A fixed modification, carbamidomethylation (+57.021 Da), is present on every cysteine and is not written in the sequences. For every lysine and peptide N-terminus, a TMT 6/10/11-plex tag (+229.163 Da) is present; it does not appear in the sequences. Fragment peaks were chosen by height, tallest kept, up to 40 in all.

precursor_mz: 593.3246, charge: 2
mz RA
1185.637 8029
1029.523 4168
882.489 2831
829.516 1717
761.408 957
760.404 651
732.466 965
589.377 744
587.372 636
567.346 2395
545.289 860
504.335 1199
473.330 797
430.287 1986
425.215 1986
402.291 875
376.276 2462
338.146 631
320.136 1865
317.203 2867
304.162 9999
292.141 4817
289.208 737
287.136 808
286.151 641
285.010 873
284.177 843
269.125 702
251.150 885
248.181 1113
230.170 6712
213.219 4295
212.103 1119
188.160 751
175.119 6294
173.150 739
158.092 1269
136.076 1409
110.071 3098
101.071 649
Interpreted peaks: 175.119 [y1]; 304.162 [y2]; 317.203 [b1]; 430.287 [b2]; 567.346 [b3]; 882.489 [b6]; 158.092 [y1-NH3]; 286.151 [y2-H2O]; 287.136 [y2-NH3]; 289.208 [a1]; 402.291 [a2]; 1185.637 [precursor]; 110.071 [imm(H)]; 230.170 [cleaved tag]
Leading candidate: SIHLSDER (secure)
Modifications: only the fixed ones
Chemical formula: C47[13C]4H85N14[15N]O17
Theoretical neutral mass: 1184.6352 Da
Bond coverage: 5 of 7
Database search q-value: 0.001
Observed mass: 1184.635 Da

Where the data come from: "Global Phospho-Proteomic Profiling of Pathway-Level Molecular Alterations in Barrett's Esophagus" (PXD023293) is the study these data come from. This sample is of Homo sapiens origin. The proteins underwent trypsin digestion. Acquisition instrument: Q Exactive HF-X. Charge deconvolution was applied to those fragments whose charge was readable.